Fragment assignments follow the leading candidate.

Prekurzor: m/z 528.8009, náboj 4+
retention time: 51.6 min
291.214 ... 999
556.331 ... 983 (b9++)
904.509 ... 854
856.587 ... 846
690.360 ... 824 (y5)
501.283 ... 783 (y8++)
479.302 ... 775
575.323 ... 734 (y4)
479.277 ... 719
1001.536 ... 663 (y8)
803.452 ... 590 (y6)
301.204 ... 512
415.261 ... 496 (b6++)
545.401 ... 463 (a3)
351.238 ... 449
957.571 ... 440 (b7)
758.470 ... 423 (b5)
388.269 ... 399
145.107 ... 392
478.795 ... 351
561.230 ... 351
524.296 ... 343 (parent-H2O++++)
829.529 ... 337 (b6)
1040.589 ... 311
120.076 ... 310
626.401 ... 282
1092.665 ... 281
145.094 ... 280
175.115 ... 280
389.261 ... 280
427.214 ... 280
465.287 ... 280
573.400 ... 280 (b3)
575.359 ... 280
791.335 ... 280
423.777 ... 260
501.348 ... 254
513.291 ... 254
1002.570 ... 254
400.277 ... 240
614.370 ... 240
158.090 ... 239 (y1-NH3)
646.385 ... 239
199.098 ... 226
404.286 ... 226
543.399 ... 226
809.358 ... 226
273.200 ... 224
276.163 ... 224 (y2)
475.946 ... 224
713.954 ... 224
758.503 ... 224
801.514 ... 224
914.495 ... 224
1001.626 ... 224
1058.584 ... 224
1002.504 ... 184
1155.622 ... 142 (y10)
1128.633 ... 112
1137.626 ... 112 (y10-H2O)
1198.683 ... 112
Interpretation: [iTRAQ4plex]-K[iTRAQ4plex]GVQGAQPGPTLDWITR, 50%; [iTRAQ4plex]-K[iTRAQ4plex]GVQGAQPGPTLDWLTR, 50%
Leucine and isoleucine cannot be told apart here.
Observed mass: 2111.174 Da

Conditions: The material is from Arabidopsis thaliana. Conditions of this sample: material: root; fraction: SCX fraction 48. The enzyme used for digestion was trypsin. The measurements were made on TripleTOF 5600.